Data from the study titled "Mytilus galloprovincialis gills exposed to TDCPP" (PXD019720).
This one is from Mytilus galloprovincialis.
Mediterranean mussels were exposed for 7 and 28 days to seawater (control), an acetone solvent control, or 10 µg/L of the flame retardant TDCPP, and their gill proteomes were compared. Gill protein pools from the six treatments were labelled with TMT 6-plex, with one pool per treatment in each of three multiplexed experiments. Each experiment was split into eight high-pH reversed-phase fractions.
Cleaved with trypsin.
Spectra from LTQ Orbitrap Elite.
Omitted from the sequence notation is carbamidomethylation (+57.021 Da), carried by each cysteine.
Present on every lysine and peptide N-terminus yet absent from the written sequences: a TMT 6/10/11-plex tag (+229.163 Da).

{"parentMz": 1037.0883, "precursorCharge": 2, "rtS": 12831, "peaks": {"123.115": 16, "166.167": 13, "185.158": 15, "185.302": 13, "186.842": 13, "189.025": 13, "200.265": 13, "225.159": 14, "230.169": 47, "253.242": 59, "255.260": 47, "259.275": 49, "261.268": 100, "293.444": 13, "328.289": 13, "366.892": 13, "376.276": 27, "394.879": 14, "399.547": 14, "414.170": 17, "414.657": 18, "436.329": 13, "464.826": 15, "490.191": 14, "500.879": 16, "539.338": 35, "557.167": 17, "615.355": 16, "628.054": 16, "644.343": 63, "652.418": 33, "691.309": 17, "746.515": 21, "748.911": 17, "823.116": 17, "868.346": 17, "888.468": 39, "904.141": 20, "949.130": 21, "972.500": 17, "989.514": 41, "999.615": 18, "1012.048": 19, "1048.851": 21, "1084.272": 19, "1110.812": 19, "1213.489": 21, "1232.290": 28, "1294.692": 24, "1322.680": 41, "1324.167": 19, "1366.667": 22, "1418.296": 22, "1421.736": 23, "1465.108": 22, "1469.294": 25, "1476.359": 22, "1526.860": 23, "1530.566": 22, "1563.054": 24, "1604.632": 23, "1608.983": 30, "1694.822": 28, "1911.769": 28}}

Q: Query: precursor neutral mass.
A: It is 2072.162 Da, since (m/z − 1.00728) × 2 gives that value.

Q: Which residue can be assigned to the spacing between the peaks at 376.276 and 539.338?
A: The step is 163.062; tyrosine (Y) has residue mass 163.063 and matches it.

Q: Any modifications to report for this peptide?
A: None to report.

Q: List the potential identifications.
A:
1. EGLDMLTIGYVIYK: 99%

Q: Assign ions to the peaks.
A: 230.169 -> intact tag; 376.276 -> y1; 539.338 -> y2; 644.343 -> b4; 652.418 -> y3; 888.468 -> b6; 989.514 -> b7; 1294.692 -> a10; 1322.680 -> b10; 1421.736 -> b11; 1526.860 -> y11-18